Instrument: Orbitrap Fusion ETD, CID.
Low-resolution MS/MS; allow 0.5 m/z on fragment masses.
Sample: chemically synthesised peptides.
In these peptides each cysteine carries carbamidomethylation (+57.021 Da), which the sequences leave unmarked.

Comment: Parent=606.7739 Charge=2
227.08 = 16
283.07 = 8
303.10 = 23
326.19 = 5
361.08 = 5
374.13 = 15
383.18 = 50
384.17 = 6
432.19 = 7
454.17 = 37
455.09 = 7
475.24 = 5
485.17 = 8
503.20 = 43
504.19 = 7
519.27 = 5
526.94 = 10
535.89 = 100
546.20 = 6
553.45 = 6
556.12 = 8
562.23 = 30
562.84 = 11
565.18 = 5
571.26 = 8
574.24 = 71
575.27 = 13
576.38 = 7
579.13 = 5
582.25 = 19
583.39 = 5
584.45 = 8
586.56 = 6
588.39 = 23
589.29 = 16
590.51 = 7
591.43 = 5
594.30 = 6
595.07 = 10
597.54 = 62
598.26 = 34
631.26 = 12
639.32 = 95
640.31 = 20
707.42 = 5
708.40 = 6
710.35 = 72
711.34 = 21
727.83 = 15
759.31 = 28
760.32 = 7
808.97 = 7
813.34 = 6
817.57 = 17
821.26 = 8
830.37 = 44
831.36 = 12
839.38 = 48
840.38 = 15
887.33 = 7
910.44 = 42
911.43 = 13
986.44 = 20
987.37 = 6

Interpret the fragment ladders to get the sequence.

The precursor, m/z 606.7739 with charge state 2+, has neutral mass 1211.533 Da.

y ions: C-terminus first, starting mass water plus a proton (19.018):
y2 227.08: +208.06 = perhaps A + H (order unknown)
y3 326.19: +99.11 = V
y4 383.18: +56.99 = G
y5 454.17: +70.99 = A
y6 582.25: +128.08 = K/Q
y7 639.32: +57.07 = G
y8 710.35: +71.03 = A
y9 839.38: +129.03 = E
y10 910.44: +71.06 = A
Intact peptide (MH+) less the final y ion: 302.10 = a stretch of undetermined residues

b ladder from the N-terminus, baseline proton = 1.007:
b 303.10: +302.09 = a stretch of undetermined residues
b 374.13: +71.03 = A
b 503.20: +129.07 = E
b 574.24: +71.04 = A
b 631.26: +57.02 = G
b 759.31: +128.05 = K/Q
b 830.37: +71.06 = A
b 887.33: +56.96 = G
b 986.44: +99.11 = V
The gap from the last b ion to the whole peptide (MH+, less water) is 208.09, which corresponds to perhaps A + H (order unknown)

The steps fix <gap 302.09>AEAG(K/Q)AGV<gap 208.06>, where a mass stands for residues that they leave open.

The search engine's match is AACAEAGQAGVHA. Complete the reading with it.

AAC[+57.0215] weighs 302.105, for the gap of 302.09.
HA weighs 208.096, for the gap of 208.06.
The peptide's calculated mass is 1211.535 Da.

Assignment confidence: 99%
Peak annotations:
ion	m/z
y2	227.08
y3	326.19
y4	383.18
y5	454.17
y6	582.25
y7	639.32
y8	710.35
y9	839.38
y10	910.44
y11^2	535.89
y12^2	571.26
b3	303.10
b4	374.13
b5	503.20
b6	574.24
b7	631.26
b8	759.31
b9	830.37
b10	887.33
b11	986.44
y6-NH3	565.18
b5-H2O	485.17
b6-H2O	556.12
b9-NH3	813.34
a5	475.24
a6	546.20
b12^2 or y12-H2O^2	562.23
parent-H2O^2	597.54
y4 isotope	384.17
y5 isotope	455.09
b5 isotope	504.19
b6 isotope	575.27
y6 isotope	583.39
y7 isotope	640.31
y8 isotope	711.34
b8 isotope	760.32
b9 isotope	831.36
y9 isotope	840.38
y10 isotope	911.43
b11 isotope	987.37